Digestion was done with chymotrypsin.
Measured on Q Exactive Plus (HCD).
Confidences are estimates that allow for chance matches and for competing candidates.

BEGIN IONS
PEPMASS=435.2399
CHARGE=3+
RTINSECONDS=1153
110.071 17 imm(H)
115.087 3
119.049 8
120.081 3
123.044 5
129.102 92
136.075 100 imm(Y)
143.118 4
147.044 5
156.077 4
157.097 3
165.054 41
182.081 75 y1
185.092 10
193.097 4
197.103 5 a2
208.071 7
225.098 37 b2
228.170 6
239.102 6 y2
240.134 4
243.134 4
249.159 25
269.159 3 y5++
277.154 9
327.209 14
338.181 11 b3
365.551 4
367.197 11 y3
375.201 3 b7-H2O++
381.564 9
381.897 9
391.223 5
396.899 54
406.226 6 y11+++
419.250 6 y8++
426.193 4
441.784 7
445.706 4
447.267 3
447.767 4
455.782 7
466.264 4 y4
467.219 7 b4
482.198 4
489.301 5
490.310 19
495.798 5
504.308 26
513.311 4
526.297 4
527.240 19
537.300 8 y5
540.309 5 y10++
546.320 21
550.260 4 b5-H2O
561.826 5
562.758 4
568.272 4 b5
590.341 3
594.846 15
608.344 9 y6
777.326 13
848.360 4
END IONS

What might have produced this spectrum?
SHIETKAAVKGY
Chance of being right: 99%